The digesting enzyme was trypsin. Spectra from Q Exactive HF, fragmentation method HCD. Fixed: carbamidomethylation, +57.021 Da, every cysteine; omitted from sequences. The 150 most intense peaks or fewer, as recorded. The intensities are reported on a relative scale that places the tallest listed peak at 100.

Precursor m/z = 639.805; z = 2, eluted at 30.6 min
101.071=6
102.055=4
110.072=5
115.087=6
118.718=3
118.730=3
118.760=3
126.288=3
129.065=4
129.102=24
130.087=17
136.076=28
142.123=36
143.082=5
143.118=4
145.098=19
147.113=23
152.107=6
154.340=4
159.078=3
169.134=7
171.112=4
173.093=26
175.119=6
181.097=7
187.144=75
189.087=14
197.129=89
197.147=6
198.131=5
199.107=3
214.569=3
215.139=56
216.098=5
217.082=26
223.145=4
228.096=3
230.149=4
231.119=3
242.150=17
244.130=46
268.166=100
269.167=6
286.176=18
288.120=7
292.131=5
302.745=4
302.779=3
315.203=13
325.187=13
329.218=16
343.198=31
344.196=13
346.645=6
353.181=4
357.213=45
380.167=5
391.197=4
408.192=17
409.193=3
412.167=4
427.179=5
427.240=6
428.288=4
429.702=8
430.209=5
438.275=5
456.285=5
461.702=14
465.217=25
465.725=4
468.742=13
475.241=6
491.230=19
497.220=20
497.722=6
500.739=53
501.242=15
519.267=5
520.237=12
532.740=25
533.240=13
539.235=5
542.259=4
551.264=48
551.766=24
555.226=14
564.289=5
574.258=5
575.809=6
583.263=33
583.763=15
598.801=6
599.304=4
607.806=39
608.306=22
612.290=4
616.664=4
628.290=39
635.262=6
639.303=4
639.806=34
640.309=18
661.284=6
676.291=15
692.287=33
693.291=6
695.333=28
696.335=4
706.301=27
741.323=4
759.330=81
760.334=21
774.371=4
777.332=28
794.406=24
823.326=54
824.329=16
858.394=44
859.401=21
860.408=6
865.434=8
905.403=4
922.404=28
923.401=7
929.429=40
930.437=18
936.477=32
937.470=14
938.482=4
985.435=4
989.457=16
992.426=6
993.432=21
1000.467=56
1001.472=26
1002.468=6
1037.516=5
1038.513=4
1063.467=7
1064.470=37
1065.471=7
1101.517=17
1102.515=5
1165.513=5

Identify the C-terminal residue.
K, lysine.

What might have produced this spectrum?
ITAAVMHM(ox)GGM(ox)K
Conf.: 0.95

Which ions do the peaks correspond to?
| m/z | ion |
|---|---|
| 268.166 | b3-H2O |
| 197.129 | b2-H2O |
| 759.330 | y7-CH4SO |
| 187.144 | a2 |
| 215.139 | b2 |
| 1000.467 | y10-CH4SO |
| 823.326 | y7 |
| 500.739 | y10-CH4SO²⁺ |
| 551.264 | y11-CH4SO²⁺ |
| 244.130 | internal TAA |
| 357.213 | b4 |
| 858.394 | y8-CH4SO |
| 929.429 | y9-CH4SO |
| 628.290 | y6-CH4SO |
| 607.806 | precursor-CH4SO²⁺ |
| 1064.470 | y10 |
| 639.806 | precursor²⁺ |
| 583.263 | y11²⁺ |
| 692.287 | y6 |
| 343.198 | internal TAAV |
| 922.404 | y8 |
| 1001.472 | y10-CH4SO M+1 |
| 532.740 | y10²⁺ |
| 129.102 | y1-H2O |
| 551.766 | y11-CH4SO²⁺ M+1 |
| 147.113 | y1 |
| 608.306 | precursor-CH4SO²⁺ M+1 |
| 993.432 | y9 |
| 859.401 | y8-CH4SO M+1 |
| 760.334 | y7-CH4SO M+1 |
| 497.220 | y9²⁺ |
| 491.230 | y5-CH4SO |
| 640.309 | precursor²⁺ M+1 |
| 286.176 | b3 |
| 930.437 | y9-CH4SO M+1 |
| 1101.517 | y11-CH4SO |
| 242.150 | internal AAV |
| 408.192 | y4 |
| 130.087 | y1-NH3 |
| 824.329 | y7 M+1 |
| 329.218 | a4 |
| 501.242 | y10-CH4SO²⁺ M+1 |
| 583.763 | y11²⁺ M+1 |
| 555.226 | y5 |
| 461.702 | y8²⁺ |
| 344.196 | y4-CH4SO |
| 533.240 | y10²⁺ M+1 |
| 429.702 | y8-CH4SO²⁺ |
| 923.401 | y8 M+1 |
| 1065.471 | y10 M+1 |
| 346.645 | y6²⁺ |
| 693.291 | y6 M+1 |
| 497.722 | y9²⁺ M+1 |
| 269.167 | b3-H2O M+1 |
| 1002.468 | y10-CH4SO M+2 |
| 860.408 | y8-CH4SO M+2 |
| 1102.515 | y11-CH4SO M+1 |
| 380.167 | y7-CH4SO²⁺ |
| 574.258 | y11-H2O²⁺ |
| 1165.513 | y11 |
| 456.285 | b5 |
| 110.072 | immonium H |
| 198.131 | b2-H2O M+1 |
| 438.275 | b5-H2O |
| 412.167 | y7²⁺ |
| 230.149 | y2-CH4SO |
| 428.288 | a5 |
| 409.193 | y4 M+1 |

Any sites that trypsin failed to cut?
The peptide contains none.

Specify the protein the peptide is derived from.
Myosin heavy chain, muscle (Mhc, P05661), residues 351 to 362 (not unique: other genes encoding it, 2).

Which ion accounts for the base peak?
That peak, m/z 268.166, is b3-H2O: the first 3 residues (ITA), charge 1+ after loss of water.

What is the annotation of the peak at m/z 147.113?
Assignment for m/z 147.113: y1, i.e. the last residue (K), charge 1+.